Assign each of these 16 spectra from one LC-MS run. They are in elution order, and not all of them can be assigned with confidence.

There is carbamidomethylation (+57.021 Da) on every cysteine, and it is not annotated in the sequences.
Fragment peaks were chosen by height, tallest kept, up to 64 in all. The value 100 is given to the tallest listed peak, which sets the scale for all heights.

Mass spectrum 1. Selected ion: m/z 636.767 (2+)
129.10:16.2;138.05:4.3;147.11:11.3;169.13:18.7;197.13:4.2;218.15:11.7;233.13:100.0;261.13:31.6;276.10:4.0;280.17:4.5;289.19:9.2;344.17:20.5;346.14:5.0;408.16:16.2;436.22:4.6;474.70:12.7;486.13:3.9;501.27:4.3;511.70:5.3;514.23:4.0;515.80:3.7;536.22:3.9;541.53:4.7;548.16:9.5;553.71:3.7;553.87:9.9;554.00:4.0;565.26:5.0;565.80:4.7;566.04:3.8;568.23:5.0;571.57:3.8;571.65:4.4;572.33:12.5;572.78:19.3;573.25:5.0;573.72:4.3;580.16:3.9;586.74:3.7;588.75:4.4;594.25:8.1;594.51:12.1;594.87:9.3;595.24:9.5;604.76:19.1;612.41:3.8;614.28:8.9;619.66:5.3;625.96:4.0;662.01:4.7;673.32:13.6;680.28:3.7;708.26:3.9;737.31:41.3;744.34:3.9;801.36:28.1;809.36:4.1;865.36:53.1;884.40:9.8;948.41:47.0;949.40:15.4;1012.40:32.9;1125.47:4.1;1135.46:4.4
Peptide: MLM(+31.99)GAGDEM(+15.99)AAK (75%); else M(+31.99)LMGAGDEM(+15.99)AAK (15%)
The site of the modification is ambiguous.
Protein match: Acetyl-coenzyme A synthetase (acsA, P39062) | Precursor neutral mass: 1271.519 Da
What each peak is for the first candidate: y1-H2O 129.10 | y1 147.11 | y2 218.15 | y3 289.19 | b3 408.16 | y4 436.22 | y5-CH4SO 501.27 | b5 536.22 | y5 565.26 | p-CH4SO++ 604.76 | y6 680.28 | b7 708.26 | y7 737.31 | y8-CH4SO 744.34 | y9-CH4SO 801.36 | y9 865.36

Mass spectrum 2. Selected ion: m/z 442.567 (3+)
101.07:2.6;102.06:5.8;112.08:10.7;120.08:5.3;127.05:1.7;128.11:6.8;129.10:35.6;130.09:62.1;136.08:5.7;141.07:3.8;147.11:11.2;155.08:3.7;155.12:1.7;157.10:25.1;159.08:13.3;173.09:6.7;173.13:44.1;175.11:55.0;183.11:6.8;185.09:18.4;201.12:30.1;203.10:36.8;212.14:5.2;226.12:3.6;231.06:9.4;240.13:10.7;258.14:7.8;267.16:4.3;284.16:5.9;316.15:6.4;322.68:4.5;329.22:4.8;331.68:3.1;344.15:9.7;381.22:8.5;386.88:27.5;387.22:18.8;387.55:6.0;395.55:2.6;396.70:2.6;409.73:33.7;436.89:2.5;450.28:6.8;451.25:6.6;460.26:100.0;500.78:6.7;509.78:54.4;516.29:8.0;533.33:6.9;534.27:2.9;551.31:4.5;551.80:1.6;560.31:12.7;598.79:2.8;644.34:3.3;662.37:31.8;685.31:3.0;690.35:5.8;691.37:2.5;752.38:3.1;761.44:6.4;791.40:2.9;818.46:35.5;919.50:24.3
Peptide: unknown
Precursor neutral mass: 1324.679 Da

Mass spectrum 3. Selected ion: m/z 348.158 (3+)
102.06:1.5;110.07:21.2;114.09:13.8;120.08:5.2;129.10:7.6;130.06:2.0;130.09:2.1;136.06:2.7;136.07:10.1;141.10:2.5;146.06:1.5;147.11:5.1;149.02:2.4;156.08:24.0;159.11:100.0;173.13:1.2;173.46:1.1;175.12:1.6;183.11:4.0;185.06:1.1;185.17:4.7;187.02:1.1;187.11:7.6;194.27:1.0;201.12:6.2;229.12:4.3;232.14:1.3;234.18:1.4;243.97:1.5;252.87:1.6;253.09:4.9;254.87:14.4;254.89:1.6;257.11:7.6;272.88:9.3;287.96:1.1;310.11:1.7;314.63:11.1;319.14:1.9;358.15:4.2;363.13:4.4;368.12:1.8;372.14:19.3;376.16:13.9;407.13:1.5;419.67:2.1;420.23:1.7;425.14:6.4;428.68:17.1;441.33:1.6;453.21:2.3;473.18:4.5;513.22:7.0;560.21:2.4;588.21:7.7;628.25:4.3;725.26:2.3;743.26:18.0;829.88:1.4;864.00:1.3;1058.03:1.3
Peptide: SVIDDHGYH (99%)
Theoretical neutral mass: 1041.4516 Da | Intensity explained: 73% | Backbone bonds with an ion: 7 of 8 | Protein match: Cytochrome c oxidase subunit 1 (ctaD, P24010) | Precursor neutral mass: 1041.452 Da | Specificity: one end was not made by the enzyme | Residues the ladder does not order: S1-V2
What each peak is: immonium H 110.07 | immonium Y 136.07 | y1 156.08 | a2 159.11 | b2 187.11 | int(ID-CO) 201.12 | int(ID) 229.12 | int(DH) 253.09 | y4++ 257.11 | int(DHG) 310.11 | y5++ 314.63 | y2 319.14 | y3-H2O 358.15 | y6-H2O++ 363.13 | int(DDH) 368.12 | y6++ 372.14 | y3 376.16 | y7-H2O++ 419.67 | int(DDHG) 425.14 | y7++ 428.68 | int(DHGY) 473.18 | y4 513.22 | y5 628.25 | y6-H2O 725.26 | y6 743.26

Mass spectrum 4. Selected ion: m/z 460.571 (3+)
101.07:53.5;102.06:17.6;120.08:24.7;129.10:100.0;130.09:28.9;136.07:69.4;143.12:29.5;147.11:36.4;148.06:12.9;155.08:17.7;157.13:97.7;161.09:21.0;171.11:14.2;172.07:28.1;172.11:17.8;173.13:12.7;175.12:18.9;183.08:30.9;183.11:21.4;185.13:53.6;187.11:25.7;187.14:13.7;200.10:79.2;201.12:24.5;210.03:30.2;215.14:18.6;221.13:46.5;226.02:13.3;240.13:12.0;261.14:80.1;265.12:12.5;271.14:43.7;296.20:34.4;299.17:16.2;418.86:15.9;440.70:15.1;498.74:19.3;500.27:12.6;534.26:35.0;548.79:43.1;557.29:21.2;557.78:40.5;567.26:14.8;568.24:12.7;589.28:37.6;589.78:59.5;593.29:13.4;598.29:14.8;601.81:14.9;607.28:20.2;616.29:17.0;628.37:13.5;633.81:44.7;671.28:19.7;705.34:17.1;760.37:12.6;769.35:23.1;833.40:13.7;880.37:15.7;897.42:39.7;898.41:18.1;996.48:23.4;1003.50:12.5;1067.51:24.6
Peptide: IAQAVQEM(+15.99)W(+31.99)KK (70%); else LAQAVQEM(+15.99)W(+31.99)KK (15%)
I/L variants: identical fragment masses.
Precursor neutral mass: 1378.691 Da
What each peak is for the first candidate: immonium Q 101.07 | immonium E 102.06 | y1-H2O 129.10 | y1-NH3 130.09 | y1 147.11 | a2 157.13 | b2 185.13 | int(AQA) 271.14 | int(QAV) 299.17 | y6-NH3++ 440.70 | y7++ 498.74 | y8++ 534.26 | y9-H2O++ 589.28 | y9-NH3++ 589.78 | y9++ 598.29 | y10-CH4SO++ 601.81 | y10++ 633.81 | y5 769.35 | y6-NH3 880.37 | y6 897.42 | y7 996.48 | y8 1067.51

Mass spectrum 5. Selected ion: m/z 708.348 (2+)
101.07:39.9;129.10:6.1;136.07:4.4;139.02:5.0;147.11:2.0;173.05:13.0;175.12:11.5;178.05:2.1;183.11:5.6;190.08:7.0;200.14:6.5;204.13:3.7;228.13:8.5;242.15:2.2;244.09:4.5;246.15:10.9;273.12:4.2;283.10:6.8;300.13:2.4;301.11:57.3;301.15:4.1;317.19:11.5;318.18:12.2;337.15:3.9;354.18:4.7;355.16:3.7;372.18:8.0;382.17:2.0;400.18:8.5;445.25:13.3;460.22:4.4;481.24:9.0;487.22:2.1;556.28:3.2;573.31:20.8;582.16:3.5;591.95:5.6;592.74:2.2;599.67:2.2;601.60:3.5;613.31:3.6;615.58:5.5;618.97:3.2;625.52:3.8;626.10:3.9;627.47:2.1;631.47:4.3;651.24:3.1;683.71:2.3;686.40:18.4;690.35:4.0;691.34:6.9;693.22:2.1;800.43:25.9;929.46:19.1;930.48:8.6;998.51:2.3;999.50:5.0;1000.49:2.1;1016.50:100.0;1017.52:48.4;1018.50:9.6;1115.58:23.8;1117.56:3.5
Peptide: GN(+0.98)QVSENLQQAAR (98%)
Theoretical neutral mass: 1414.6801 Da | Intensity explained: 64% | Backbone bonds with an ion: 11 of 12 | Precursor neutral mass: 1414.681 Da | Residues the ladder does not order: G1-N2
What each peak is: immonium Q 101.07 | b2 173.05 | y1 175.12 | int(QV-CO) 200.14 | int(QV) 228.13 | int(LQ) 242.15 | int(N(+0.98)Q) 244.09 | y2 246.15 | a3 273.12 | b3-H2O 283.10 | b3 301.11 | y3 317.19 | a4 372.18 | b4-H2O 382.17 | b4 400.18 | y4 445.25 | b5 487.22 | y5-NH3 556.28 | y5 573.31 | y11-H2O++ 613.31 | y6 686.40 | y7 800.43 | y9-H2O 998.51 | y9-NH3 999.50 | y9 1016.50 | y10 1115.58

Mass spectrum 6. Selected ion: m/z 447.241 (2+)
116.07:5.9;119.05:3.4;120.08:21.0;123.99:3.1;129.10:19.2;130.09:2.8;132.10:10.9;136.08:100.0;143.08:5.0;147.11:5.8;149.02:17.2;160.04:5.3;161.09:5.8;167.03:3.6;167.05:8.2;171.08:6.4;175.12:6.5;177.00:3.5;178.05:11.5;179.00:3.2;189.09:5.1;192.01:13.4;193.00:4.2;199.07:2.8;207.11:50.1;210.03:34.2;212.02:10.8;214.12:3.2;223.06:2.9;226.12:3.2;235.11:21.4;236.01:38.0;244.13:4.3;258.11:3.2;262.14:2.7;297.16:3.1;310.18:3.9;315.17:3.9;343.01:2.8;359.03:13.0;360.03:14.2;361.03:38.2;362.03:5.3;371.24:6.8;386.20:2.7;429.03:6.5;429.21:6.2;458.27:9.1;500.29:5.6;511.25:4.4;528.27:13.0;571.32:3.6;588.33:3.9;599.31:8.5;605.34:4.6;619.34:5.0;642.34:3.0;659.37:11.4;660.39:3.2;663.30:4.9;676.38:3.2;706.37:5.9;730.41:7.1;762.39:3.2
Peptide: YAADKNVL (65%); else something else (35%)
Precursor neutral mass: 892.467 Da
What each peak is: y1 132.10 | immonium Y 136.08 | a2 207.11 | b2 235.11 | int(AAD) 258.11 | int(ADK) 315.17 | int(AADK) 386.20 | int(ADKN) 429.21 | y5-NH3 571.32 | y5 588.33 | y6-NH3 642.34 | y6 659.37 | b6 663.30 | y7 730.41 | b7 762.39

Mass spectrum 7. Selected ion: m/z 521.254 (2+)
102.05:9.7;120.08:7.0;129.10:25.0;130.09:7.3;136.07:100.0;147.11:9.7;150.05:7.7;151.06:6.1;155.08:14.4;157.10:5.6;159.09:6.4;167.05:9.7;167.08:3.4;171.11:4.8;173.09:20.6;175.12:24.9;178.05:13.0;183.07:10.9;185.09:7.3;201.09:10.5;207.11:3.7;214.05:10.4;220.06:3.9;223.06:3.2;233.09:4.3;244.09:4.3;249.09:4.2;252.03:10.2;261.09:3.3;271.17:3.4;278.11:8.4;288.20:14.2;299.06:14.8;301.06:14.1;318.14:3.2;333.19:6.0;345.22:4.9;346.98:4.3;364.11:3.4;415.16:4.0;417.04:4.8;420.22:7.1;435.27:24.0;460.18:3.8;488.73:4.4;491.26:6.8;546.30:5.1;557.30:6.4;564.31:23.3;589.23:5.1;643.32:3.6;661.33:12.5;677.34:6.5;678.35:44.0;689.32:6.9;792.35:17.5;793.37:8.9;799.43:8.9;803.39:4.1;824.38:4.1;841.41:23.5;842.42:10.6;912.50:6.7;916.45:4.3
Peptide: EAYNQ(+0.98)FLR (99%)
Theoretical neutral mass: 1040.4927 Da | Intensity explained: 52% | Backbone bonds with an ion: 6 of 7 | Precursor neutral mass: 1040.493 Da | Residues the ladder does not order: E1-A2
What each peak is: a1 102.05 | immonium F 120.08 | immonium Y 136.07 | a2 173.09 | y1 175.12 | b2-H2O 183.07 | b2 201.09 | int(NQ(+0.98)) 244.09 | y2-NH3 271.17 | int(YN) 278.11 | y2 288.20 | y3 435.27 | b4-H2O 460.18 | y4-H2O 546.30 | y4 564.31 | b5-H2O 589.23 | y5-NH3 661.33 | y5 678.35 | y6-NH3 824.38 | y6 841.41

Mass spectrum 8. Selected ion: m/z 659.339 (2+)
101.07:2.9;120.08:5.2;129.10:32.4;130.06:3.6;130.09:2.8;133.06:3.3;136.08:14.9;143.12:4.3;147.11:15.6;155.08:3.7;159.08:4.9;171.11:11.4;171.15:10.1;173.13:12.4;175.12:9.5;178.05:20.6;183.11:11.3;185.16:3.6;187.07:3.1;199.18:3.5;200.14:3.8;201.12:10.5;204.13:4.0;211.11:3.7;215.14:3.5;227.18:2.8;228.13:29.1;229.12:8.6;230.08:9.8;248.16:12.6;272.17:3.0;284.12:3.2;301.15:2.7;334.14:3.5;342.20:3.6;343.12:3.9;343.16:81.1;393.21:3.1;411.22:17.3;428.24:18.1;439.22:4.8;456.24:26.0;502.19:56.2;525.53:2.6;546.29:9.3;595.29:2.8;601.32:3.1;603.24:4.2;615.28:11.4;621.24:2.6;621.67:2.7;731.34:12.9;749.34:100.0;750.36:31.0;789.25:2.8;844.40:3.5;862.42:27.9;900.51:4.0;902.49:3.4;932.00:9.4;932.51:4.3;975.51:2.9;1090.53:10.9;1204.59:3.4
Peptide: LNDIIPGEW(+31.99)TK (85%); else something else (15%)
Theoretical neutral mass: 1316.6612 Da | Intensity explained: 67% | Backbone bonds with an ion: 7 of 10 | Protein match: Immunity protein YezG (yezG, C0H3X4) | Precursor neutral mass: 1316.663 Da | Residues the ladder does not order: P6-W9
What each peak is: y1-H2O 129.10 | y1-NH3 130.09 | y1 147.11 | int(PG) 155.08 | int(GE-CO) 159.08 | int(GE) 187.07 | int(II-CO) 199.18 | a2 200.14 | int(DI-CO) 201.12 | b2-NH3 211.11 | int(II) 227.18 | b2 228.13 | int(DI) 229.12 | int(ND) 230.08 | y2 248.16 | int(PGE) 284.12 | int(DII) 342.20 | b3 343.16 | a4 428.24 | b4-NH3 439.22 | b4 456.24 | int(PGEW(+31.99)) 502.19 | int(PGEW(+31.99)T) 603.24 | y6-H2O 731.34 | y6 749.34 | y7 862.42 | y8 975.51 | y9 1090.53 | y10 1204.59

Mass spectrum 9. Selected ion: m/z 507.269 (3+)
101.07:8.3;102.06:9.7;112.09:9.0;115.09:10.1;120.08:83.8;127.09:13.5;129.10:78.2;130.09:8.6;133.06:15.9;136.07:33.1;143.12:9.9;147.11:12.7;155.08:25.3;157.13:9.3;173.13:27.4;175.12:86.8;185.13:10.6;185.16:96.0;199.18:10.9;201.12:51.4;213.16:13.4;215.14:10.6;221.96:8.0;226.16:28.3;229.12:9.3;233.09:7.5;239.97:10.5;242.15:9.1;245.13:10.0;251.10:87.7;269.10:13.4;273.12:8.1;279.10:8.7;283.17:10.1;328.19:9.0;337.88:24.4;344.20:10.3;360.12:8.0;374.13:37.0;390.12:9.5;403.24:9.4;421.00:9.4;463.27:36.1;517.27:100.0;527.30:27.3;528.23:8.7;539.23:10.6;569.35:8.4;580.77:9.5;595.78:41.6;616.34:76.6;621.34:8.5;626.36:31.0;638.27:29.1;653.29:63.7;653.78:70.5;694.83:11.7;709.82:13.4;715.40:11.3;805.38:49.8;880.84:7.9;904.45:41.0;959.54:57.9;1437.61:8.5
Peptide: DYGPKPFVVNIN(+0.98)R (80%); else DYGPKPFVVN(+0.98)INR (15%)
The site of the modification is ambiguous.
Protein match: Uncharacterized protein YrkC (yrkC, P54430) | Precursor neutral mass: 1518.785 Da
What each peak is for the first candidate: immonium R-NH3 112.09 | immonium F 120.08 | immonium Y 136.07 | y1 175.12 | a2 251.10 | y2-NH3 273.12 | b2 279.10 | int(GPK) 283.17 | int(PFV) 344.20 | y3 403.24 | y4 517.27 | y5 616.34 | y11++ 621.34 | y6 715.40 | b7 805.38 | b8 904.45 | y8 959.54

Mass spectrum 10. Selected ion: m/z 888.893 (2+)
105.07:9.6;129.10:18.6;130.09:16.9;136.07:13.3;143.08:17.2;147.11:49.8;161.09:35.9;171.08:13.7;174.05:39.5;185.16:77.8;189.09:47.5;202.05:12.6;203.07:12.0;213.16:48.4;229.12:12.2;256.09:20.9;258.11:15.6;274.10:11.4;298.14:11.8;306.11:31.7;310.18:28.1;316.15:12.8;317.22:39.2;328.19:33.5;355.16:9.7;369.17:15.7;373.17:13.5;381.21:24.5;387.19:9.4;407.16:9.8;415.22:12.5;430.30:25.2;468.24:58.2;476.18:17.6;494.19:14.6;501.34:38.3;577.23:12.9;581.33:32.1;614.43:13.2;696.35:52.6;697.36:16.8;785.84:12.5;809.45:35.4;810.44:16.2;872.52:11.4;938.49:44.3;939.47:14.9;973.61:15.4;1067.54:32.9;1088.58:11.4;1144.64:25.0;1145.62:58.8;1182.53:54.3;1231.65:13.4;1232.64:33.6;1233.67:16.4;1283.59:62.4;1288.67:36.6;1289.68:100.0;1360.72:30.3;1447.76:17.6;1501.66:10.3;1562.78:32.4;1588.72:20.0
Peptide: TSSW(+31.99)TDEEIDLSAYK (90%)
Theoretical neutral mass: 1775.7738 Da | Intensity explained: 47% | Backbone bonds with an ion: 13 of 14 | Protein match: Bacillopeptidase F (bpr, P16397) | Precursor neutral mass: 1775.771 Da | Residues the ladder does not order: T1-S2
What each peak is: y1-H2O 129.10 | y1-NH3 130.09 | immonium Y 136.07 | y1 147.11 | a2 161.09 | b2-H2O 171.08 | b2 189.09 | int(ID) 229.12 | b3-H2O 258.11 | int(DLS-H2O) 298.14 | int(SW(+31.99)) 306.11 | y2 310.18 | int(DLS) 316.15 | y3 381.21 | int(DLSA) 387.19 | int(SW(+31.99)T) 407.16 | y4 468.24 | b4-H2O 476.18 | b4 494.19 | b5-H2O 577.23 | y5 581.33 | y6 696.35 | y13-H2O++ 785.84 | y7 809.45 | y8 938.49 | y9 1067.54 | y10 1182.53 | y11 1283.59 | y12 1501.66 | y13 1588.72

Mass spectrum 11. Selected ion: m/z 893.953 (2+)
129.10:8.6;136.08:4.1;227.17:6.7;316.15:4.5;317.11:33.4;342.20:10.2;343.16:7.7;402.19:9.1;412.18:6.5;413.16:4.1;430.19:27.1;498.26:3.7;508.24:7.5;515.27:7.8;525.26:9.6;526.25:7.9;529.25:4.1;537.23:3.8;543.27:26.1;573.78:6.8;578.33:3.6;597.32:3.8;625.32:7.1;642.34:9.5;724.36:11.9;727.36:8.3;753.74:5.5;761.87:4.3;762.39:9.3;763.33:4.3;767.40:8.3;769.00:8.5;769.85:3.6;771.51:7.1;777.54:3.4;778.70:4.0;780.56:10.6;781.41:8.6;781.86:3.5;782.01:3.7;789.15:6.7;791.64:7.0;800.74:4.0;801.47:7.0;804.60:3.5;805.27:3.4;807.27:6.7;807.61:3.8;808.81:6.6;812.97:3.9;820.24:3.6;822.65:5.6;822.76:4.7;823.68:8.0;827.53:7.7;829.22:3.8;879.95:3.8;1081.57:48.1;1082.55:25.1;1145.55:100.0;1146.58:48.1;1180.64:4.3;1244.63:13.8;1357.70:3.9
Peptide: SNDLLVPGAAQAIDQM(+15.99)K (85%); else something else (15%)
Theoretical neutral mass: 1785.8931 Da | Intensity explained: 42% | Backbone bonds with an ion: 5 of 16 | Protein match: Small, acid-soluble spore protein B (sspB, P04832) | Precursor neutral mass: 1785.891 Da | Specificity: one end was not made by the enzyme | Residues the ladder does not order: S1-D3, P7-I13, D14-K17
What each peak is: y1-H2O 129.10 | b3 317.11 | int(DLL) 342.20 | a4 402.19 | b4-H2O 412.18 | b4-NH3 413.16 | b4 430.19 | b5-H2O 525.26 | b5-NH3 526.25 | y4 537.23 | b5 543.27 | b6-NH3 625.32 | b6 642.34 | y11 1145.55 | y12 1244.63 | y13 1357.70

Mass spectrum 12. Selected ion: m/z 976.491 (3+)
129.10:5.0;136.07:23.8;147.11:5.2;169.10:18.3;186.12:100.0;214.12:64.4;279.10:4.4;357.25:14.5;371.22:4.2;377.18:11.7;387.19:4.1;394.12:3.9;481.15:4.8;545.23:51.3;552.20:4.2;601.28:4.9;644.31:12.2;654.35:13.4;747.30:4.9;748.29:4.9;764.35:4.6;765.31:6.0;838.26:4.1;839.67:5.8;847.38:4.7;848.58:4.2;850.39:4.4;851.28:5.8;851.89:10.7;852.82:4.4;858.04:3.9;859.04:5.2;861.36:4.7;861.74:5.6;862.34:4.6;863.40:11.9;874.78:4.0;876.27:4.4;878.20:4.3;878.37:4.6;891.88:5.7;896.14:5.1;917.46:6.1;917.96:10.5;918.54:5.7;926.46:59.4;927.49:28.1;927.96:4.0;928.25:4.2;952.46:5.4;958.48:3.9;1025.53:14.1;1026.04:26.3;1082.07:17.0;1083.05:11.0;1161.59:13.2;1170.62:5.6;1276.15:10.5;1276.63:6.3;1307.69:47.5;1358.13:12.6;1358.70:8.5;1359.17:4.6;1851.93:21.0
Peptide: NVYDDSAIVVPAGTW(+31.99)HNVINTGNTPLK (35%); else something else (65%)
Precursor neutral mass: 2926.451 Da
What each peak is: y1-H2O 129.10 | immonium Y 136.07 | y1 147.11 | int(PA) 169.10 | a2 186.12 | b2 214.12 | int(YD) 279.10 | y3 357.25 | b3 377.18 | int(DSAI) 387.19 | int(YDD) 394.12 | int(YDDS) 481.15 | int(PAGTW(+31.99)) 545.23 | y12++ 654.35 | b7-H2O 747.30 | b7-NH3 748.29 | b7 765.31 | b8-NH3 861.36 | y17-H2O++ 917.46 | y17-NH3++ 917.96 | y17++ 926.46 | y19++ 1025.53 | y19++ 13C 1026.04 | y20++ 1082.07 | y24++ 1276.15 | y12 1307.69 | y17 1851.93

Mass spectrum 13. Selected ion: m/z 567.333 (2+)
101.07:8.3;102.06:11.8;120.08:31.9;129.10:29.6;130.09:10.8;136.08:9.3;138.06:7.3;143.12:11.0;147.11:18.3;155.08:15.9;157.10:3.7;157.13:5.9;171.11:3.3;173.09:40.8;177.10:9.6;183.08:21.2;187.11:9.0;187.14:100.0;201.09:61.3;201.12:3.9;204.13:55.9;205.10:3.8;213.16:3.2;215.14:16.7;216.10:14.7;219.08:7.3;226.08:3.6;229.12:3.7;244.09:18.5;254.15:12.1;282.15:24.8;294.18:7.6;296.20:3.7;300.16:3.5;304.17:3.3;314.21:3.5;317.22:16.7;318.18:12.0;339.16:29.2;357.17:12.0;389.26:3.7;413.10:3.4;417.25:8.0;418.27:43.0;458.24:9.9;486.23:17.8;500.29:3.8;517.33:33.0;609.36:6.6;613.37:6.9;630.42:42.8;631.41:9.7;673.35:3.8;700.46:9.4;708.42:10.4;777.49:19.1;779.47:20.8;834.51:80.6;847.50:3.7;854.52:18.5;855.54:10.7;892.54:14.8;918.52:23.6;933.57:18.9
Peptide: TIAM(+15.99)IDLLVK picked at isotope +1 (25%); else something else (75%)
Precursor neutral mass: 1132.651 Da (M+1 peak)
What each peak is: y1-H2O 129.10 | y1-NH3 130.09 | y1 147.11 | a2 187.14 | b2 215.14 | y6 700.46 | y7 847.50 | y8 918.52

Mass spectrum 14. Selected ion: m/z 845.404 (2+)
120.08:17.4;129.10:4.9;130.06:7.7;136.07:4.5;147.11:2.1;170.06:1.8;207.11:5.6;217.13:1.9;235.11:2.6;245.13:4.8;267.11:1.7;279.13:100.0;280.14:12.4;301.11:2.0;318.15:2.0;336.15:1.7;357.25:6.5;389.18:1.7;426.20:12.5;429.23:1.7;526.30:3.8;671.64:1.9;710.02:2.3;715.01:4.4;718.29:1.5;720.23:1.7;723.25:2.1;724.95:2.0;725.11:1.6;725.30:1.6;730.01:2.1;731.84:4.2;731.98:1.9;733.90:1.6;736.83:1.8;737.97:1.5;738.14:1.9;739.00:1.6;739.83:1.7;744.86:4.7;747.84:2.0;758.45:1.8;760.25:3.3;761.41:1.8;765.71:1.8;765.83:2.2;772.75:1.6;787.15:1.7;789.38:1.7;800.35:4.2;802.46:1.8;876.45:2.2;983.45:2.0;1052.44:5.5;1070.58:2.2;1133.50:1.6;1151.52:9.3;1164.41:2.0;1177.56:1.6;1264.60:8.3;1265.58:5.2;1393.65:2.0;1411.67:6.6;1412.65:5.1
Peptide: SFTAEDGKSEVIFPY (80%); else something else (20%)
Precursor neutral mass: 1688.793 Da
What each peak is: immonium F 120.08 | immonium Y 136.07 | a2 207.11 | int(FP-CO) 217.13 | b2 235.11 | int(FP) 245.13 | y2 279.13 | b3-H2O 318.15 | b3 336.15 | b4-H2O 389.18 | y3 426.20 | b10 1052.44 | b11-H2O 1133.50 | b11 1151.52 | b12 1264.60 | b13-H2O 1393.65 | b13 1411.67

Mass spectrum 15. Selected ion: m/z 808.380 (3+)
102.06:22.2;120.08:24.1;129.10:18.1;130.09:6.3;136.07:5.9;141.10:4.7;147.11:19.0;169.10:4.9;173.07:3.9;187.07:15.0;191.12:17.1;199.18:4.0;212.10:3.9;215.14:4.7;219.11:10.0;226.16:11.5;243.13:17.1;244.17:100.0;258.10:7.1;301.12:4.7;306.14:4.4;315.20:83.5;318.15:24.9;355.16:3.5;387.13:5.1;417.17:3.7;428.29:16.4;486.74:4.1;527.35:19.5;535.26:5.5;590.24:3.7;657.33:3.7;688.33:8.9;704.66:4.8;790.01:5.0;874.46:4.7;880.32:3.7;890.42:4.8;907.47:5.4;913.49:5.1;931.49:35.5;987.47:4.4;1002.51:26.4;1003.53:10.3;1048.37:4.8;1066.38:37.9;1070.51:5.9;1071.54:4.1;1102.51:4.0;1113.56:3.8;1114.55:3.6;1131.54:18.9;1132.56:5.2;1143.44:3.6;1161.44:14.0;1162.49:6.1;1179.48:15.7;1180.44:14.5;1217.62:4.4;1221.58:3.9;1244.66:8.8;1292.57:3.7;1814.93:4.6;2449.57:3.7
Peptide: AFSEDGGTDADILEAGEW(+31.99)VLAPK (85%); else something else (15%)
Theoretical neutral mass: 2422.1176 Da | Intensity explained: 72% | Backbone bonds with an ion: 14 of 22 | Protein match: Bacillopeptidase F (bpr, P16397) | Precursor neutral mass: 2422.118 Da | Residues the ladder does not order: A1-F2, E4-D9, A10-D11, E17-W18
What each peak is: immonium E 102.06 | immonium F 120.08 | y1-H2O 129.10 | y1-NH3 130.09 | int(AP-CO) 141.10 | y1 147.11 | int(AP) 169.10 | int(DA) 187.07 | a2 191.12 | int(LE-CO) 215.14 | b2 219.11 | y2-H2O 226.16 | int(LE) 243.13 | y2 244.17 | b3 306.14 | y3 315.20 | b4-H2O 417.17 | y4 428.29 | y5 527.35 | y7 874.46 | b9 880.32 | y8-H2O 913.49 | y8 931.49 | y9 1002.51 | b11-H2O 1048.37 | b11 1066.38 | y10-H2O 1113.56 | y10-NH3 1114.55 | b12 1179.48 | y11 1244.66 | b13 1292.57

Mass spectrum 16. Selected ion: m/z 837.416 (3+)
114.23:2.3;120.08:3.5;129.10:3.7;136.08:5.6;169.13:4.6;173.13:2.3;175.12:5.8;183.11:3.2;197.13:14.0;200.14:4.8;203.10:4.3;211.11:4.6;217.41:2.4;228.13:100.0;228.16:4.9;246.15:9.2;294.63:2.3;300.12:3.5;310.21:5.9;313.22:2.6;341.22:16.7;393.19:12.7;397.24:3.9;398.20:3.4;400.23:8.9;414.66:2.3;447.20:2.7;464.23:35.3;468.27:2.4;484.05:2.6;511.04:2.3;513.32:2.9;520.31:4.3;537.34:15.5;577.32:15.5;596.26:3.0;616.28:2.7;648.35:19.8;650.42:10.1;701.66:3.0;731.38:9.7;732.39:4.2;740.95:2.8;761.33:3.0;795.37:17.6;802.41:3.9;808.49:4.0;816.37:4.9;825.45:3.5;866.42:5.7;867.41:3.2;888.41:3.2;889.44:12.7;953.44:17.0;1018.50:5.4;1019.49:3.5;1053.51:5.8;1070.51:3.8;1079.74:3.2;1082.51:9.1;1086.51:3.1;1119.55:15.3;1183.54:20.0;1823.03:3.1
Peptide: LNIPVISAGM(+15.99)DTVTESAM(+31.99)AIAMAR (50%); else LNIPVISAGM(+15.99)DTVTESAMAIAM(+31.99)AR (35%); else something else (15%)
The site of the modification is ambiguous.
Protein match: Inosine-5'-monophosphate dehydrogenase (guaB, P21879) | Precursor neutral mass: 2509.226 Da
What each peak is for the first candidate: int(PV-CO) 169.13 | y1 175.12 | int(PV) 197.13 | a2 200.14 | b2-NH3 211.11 | b2 228.13 | y2 246.15 | int(IPV) 310.21 | a3 313.22 | b3 341.22 | int(PVIS) 397.24 | y7++ 398.20 | b5-NH3 520.31 | b5 537.34 | b6 650.42 | y7 795.37 | b8 808.49 | y8 866.42 | y9 953.44 | y10 1082.51 | y11 1183.54

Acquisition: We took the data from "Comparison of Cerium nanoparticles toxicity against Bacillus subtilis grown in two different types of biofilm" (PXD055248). Sample from Bacillus subtilis. The sample: strain: NCIB3610. Digested with trypsin. What were the spectra measured on? Q Exactive.